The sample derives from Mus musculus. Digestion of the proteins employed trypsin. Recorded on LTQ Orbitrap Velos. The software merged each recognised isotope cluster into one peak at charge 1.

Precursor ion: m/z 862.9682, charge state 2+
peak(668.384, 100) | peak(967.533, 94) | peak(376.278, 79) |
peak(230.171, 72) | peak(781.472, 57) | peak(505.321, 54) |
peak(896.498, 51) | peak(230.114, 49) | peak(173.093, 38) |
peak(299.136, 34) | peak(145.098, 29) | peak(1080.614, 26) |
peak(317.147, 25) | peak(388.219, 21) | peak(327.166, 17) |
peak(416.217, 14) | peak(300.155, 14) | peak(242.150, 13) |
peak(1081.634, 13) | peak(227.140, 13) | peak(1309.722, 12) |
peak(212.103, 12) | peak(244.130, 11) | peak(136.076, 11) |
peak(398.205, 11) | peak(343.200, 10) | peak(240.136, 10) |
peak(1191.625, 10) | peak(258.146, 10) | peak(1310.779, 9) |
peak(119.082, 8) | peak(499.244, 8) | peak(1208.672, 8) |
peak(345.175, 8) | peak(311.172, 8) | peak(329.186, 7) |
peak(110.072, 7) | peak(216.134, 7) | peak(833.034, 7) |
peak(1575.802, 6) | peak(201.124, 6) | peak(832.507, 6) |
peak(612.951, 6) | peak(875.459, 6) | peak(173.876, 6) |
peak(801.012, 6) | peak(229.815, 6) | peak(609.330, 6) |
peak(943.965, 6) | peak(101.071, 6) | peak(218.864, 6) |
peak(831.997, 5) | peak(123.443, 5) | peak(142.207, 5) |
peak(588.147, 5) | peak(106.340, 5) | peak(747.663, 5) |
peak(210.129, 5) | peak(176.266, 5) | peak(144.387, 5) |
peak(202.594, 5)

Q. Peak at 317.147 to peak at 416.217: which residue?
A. The gap amounts to 99.070; the matching residue is valine (V) at residue mass 99.068.

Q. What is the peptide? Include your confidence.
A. TASGVTQLADIYEK[+229.1629]
Confidence in the match: fairly high, 95%

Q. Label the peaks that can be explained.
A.
668.384	y3
967.533	y6
376.278	y1
230.171	intact tag
781.472	y4
505.321	y2
896.498	y5
230.114	internal TQ
173.093	b2
299.136	b4-H2O
145.098	a2
1080.614	y7
317.147	b4
388.219	a5
416.217	b5
300.155	internal LAD
242.150	internal QL
1309.722	y9
212.103	internal TQ-H2O
244.130	internal SGV
136.076	Y immonium
398.205	b5-H2O
343.200	internal TQL
240.136	internal GVT-H2O
258.146	internal GVT
1208.672	y8
311.172	internal VTQ-H2O
329.186	internal VTQ
201.124	internal VT
101.071	Q immonium

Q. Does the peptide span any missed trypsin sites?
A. None.

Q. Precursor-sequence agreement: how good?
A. Theoretical m/z = 862.9670, thus error = +1.3 ppm.